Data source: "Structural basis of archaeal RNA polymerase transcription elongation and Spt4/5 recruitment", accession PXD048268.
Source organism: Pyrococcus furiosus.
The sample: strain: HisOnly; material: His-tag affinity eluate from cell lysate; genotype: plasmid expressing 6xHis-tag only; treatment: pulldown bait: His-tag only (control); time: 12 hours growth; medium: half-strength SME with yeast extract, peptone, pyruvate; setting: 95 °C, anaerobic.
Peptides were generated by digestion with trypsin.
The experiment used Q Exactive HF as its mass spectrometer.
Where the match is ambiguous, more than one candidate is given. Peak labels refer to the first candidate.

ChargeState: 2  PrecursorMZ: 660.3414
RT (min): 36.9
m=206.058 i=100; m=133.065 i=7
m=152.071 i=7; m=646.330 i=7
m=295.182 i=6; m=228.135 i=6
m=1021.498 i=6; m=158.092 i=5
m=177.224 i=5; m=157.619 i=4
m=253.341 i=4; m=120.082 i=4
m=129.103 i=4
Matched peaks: 646.330 [y6], 1021.498 [y9], 228.135 [b2], 129.103 [y1-H2O], 120.082 [F immonium]
Top hit: LNADFLAFSGHK
Match probability: 90%
Alternatives: n/a
Mods: none | Chemical formula: C61H90N16O17 | Calculated mass: 1318.6670 Da | Error: +1.0 ppm | Cleavages seen: 3 of 11 | Measured neutral mass: 1318.668 Da | Residues whose order the peaks leave open: L1-N2, D4-L6, A7-K12